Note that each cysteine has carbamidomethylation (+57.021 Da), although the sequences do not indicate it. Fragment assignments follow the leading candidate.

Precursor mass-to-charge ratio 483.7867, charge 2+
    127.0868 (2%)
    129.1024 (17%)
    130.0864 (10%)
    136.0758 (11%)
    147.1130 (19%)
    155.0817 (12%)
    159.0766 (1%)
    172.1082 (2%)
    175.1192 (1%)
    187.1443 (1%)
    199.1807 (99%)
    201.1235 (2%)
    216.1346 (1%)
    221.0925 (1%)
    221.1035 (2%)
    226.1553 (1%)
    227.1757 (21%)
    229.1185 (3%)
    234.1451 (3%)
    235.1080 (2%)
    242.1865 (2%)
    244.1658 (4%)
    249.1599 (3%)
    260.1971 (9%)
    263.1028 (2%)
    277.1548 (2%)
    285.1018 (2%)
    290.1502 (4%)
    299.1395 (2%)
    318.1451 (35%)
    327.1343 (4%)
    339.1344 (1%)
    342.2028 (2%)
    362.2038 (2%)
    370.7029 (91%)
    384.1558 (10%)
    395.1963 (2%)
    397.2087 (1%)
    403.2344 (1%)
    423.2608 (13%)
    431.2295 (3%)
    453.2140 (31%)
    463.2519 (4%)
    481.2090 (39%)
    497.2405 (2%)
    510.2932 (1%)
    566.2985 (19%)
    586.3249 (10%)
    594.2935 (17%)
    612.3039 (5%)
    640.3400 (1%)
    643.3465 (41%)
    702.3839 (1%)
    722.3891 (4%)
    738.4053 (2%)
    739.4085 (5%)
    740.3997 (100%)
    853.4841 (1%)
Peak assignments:
int. PG-CO: 127.0868
y1-H2O: 129.1024
y1-NH3: 130.0864
immonium Y: 136.0758
y1: 147.1130
int. PG: 155.0817
a2: 199.1807
int. GY: 221.0925
b2: 227.1757
y2-H2O: 242.1865
int. YL-CO: 249.1599
y2: 260.1971
int. YL: 277.1548
int. YY-CO: 299.1395
int. PGY: 318.1451
int. YY: 327.1343
y6^2+: 370.7029
int. GYY: 384.1558
y3: 423.2608
int. LPGY: 431.2295
int. PGYY: 481.2090
int. GYYL: 497.2405
y4: 586.3249
int. PGYYL: 594.2935
y5: 643.3465
y6: 740.3997
y7: 853.4841
Sequence: LLPGYYLK
Reliability: almost certain, 99%
Formula: C49H75N9O11 | Calculated mass: 965.5586 Da | Mass error: +0.3 ppm | Cleavages seen: 7 of 7 | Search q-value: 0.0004

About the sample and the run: Species listed for the study: Sulfurospirillum multivorans and Sulfurospirillum cavolei NBRC 109482. Protein digestion was performed with trypsin. Fragmentation was carried out by HCD, with Orbitrap Fusion as the instrument.